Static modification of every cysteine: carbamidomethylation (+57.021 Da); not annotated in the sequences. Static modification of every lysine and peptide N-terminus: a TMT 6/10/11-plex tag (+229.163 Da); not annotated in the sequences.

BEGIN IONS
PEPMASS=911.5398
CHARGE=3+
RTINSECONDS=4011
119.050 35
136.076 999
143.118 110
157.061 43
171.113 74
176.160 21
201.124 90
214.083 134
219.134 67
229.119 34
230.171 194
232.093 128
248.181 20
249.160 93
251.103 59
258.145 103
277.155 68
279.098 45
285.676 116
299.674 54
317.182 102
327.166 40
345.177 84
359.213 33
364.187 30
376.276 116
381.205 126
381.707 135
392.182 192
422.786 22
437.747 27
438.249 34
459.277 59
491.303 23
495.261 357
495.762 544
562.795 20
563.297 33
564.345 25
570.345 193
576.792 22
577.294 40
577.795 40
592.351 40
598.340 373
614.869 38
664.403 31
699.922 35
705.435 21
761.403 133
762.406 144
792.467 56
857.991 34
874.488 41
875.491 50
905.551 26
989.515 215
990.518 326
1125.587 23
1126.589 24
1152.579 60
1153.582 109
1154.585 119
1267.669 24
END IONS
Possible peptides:
1. SGLKPGETVATTNLLSLTDK - 90%
Elemental formula: C112[13C]12H213N26[15N]3O38 | Error: +1.3 ppm | Explained intensity: 10% | Species: Synechococcus elongatus | Neutral mass: 2731.598 Da | Order not fixed by the main ion series: S1-K4, P5-E7, T11-N13
What each peak is: 376.28 y1; 491.30 y2; 592.35 y3; 705.44 y4; 792.47 y5; 905.55 y6; 422.79 b4++; 564.35 b7++; 614.87 b8++; 664.40 b9++; 699.92 b10++; 857.99 b13++; 230.17 cleaved tag

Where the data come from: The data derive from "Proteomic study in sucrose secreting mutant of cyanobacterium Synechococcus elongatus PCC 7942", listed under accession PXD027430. Sample species: Synechococcus elongatus PCC 7942 = FACHB-805. Experimental condition: strain: PCC 7942. Proteolysis: trypsin. The spectra were recorded on Q Exactive HF.